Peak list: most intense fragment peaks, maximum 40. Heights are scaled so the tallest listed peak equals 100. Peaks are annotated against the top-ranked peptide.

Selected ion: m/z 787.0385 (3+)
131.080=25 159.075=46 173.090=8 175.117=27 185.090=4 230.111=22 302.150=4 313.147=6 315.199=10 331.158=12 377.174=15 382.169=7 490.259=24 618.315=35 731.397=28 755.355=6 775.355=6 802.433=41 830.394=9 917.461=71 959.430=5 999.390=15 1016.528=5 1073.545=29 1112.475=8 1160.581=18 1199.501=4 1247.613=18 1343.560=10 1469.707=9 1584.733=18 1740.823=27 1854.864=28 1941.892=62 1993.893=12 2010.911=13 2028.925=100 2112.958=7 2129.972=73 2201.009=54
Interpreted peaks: y20 = 2028.925; y21 = 2129.972; y8 = 917.461; y19 = 1941.892; y22 = 2201.009; b2 = 159.075; y7 = 802.433; y5 = 618.315; y10 = 1073.545; y6 = 731.397; y18 = 1854.864; y17 = 1740.823; y1 = 175.117; a2 = 131.080; y4 = 490.259; b3 = 230.111; y12 = 1247.613; y11 = 1160.581; y15 = 1584.733; y3 = 377.174; b11 = 999.390; y20-H2O = 2010.911; b4 = 331.158; b15 = 1343.560; int(AT) = 173.090; b12 = 1112.475; y21-NH3 = 2112.958; b4-H2O = 313.147; b9 = 775.355; y9 = 1016.528; b13 = 1199.501
Assignment: SAATSSNGVDSLSSGVDALQISDR with a sodium ion in place of a proton (+21.982 Da) (unlocalised)
Conf.: 90%
Protein match: ABC transporter F family member 1 (ABCF1, Q9FJH6)
Taxon: Arabidopsis thaliana
Precursor neutral mass: 2358.094 Da

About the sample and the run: The sample material stems from Arabidopsis thaliana. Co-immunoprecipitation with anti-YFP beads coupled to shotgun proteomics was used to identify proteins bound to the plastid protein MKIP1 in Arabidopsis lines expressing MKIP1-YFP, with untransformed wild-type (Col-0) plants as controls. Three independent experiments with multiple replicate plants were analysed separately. Proteins were cut into peptides with trypsin. The peptides were measured on Q Exactive. Peaks come from MaxQuant's processed lists, in which most multiply charged fragments are given as 1+.